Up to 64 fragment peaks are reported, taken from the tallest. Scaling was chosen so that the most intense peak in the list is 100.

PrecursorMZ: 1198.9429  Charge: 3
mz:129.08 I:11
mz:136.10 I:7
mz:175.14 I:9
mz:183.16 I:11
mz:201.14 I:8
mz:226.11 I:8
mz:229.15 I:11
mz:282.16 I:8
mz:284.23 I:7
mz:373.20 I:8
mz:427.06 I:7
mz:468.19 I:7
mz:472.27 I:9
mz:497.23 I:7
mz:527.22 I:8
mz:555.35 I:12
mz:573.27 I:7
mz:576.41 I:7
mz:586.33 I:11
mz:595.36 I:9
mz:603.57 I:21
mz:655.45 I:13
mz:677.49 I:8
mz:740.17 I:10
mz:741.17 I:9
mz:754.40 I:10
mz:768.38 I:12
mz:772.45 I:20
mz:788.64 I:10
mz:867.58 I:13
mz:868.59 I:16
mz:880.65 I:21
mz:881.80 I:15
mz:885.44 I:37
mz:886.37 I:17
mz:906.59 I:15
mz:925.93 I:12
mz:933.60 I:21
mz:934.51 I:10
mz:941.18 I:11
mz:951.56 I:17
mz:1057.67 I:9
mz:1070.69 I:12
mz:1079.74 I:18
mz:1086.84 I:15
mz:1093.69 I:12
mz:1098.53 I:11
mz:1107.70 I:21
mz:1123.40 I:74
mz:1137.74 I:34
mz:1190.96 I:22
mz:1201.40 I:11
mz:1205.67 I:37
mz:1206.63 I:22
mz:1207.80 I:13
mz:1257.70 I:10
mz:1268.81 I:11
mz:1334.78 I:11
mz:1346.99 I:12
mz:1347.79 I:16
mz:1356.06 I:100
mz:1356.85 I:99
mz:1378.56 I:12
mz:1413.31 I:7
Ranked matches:
#1 VSLGDTAQIPSALQGPQATPLAASDPSDSAATTEKAK: 90%
Monoisotopic mass: 3593.8061 Da; Cleavages seen: 11 of 36; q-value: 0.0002; Source protein: Partner of Y14 and mago (Pym1, Q8CHP5); Protein positions: 115-151; Organism: Mus musculus; Measured neutral mass: 3593.807 Da
Peak assignments:
576.41  y5
677.49  y6
906.59  y9
1205.67  y12
603.57  y12²⁺
740.17  y15²⁺
880.65  y18²⁺
1107.70  y23²⁺
1356.06  y28²⁺
472.27  b5
573.27  b6
772.45  b8
885.44  b9
129.08  y1-H2O
201.14  y2-NH3
282.16  b3-H2O
754.40  b8-H2O
867.58  b9-H2O
886.37  b9 13C
1206.63  y12 13C

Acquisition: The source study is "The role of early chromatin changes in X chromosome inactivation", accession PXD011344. The biological material was derived from Mus musculus. Proteins were cut into peptides with trypsin. Measured on Orbitrap Fusion (HCD). Expect fragment mass errors of up to 0.5 m/z.